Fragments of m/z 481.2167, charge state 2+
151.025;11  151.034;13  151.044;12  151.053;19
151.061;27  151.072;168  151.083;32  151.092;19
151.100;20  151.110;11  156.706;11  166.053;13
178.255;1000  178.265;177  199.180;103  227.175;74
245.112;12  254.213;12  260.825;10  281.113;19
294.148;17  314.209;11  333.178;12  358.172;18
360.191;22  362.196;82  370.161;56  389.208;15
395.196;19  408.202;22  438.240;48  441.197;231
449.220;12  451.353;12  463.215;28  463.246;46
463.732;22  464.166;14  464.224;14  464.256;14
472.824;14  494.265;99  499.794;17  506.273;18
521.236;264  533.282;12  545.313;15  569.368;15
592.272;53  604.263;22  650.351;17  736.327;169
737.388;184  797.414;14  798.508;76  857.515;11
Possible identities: {"GQTAYATSY": "probable"}
Mods: none
Calculated monoisotopic mass: 960.4189 Da
Mass error: -0.0 ppm
Intensity explained: 19%
Cleavages seen: 3 of 8
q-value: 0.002
Measured neutral mass: 960.419 Da
Order not fixed by the main ion series: G1-A4, T7-Y9
Peak identities: b4+ at 358.172, y3+ at 370.161, y4+ at 441.197, b5+ at 521.236, b6+ at 592.272, y5+ at 604.263

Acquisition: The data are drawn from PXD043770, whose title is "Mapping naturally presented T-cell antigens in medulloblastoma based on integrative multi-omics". The sample material stems from Homo sapiens. Experimental condition: material: brain tumor tissue; clinical group: medulloblastoma; extract: HLA class I immunoprecipitation (W6/32). Protease digestion: not performed. The fragmentation method was CID, and the measurements were made on Orbitrap Fusion Lumos.